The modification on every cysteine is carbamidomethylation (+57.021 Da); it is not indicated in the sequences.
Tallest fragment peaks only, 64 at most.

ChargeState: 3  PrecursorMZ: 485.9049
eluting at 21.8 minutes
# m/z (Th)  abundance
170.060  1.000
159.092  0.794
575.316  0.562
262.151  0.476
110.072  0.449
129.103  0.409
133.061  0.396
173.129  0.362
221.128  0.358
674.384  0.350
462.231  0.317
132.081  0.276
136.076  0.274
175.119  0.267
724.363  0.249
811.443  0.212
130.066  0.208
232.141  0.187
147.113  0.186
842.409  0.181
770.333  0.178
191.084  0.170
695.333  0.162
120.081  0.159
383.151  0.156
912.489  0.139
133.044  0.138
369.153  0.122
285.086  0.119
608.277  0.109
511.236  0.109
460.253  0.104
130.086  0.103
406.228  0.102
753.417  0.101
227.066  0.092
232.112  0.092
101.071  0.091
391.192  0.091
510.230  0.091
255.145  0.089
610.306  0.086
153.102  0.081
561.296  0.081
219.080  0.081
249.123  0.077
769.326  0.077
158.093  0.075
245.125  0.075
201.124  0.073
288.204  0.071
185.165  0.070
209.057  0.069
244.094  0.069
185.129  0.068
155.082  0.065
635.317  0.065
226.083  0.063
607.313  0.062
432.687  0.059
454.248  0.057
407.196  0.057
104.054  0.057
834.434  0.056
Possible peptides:
  WDNQTHVIAESR [high]
Molecular formula: C62H94N20O21; Monoisotopic mass: 1454.6902 Da; Precursor mass error: +1.8 ppm; Share of listed intensity explained: 37%; Backbone bonds with an ion: 9 of 11; Source protein: Uncharacterized protein (CHLRE_09g392282v5, A0A2K3DE97); Organism: Chlamydomonas reinhardtii; Measured neutral mass: 1454.693 Da; Residues the ladder does not order: D2-Q4
Fragment assignments: 101.071 Imm-Q; 110.072 Imm-H; 158.093 y1-NH3; 159.092 Imm-W; 175.119 y1; 245.125 y2-NH3; 262.151 y2; 383.151 b6-NH3(2+); 391.192 y3; 406.228 y7(2+); 432.687 b7-NH3(2+); 462.231 y4; 575.316 y5; 635.317 y11(2+); 674.384 y6; 811.443 y7; 912.489 y8

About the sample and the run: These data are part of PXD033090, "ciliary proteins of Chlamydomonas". This one is from Chlamydomonas reinhardtii. Experimental condition: strain: 21gr (CC-1690, mt+); genotype: wild type; material: cilia. Enzyme: trypsin. Spectra were recorded on Q Exactive HF using HCD fragmentation.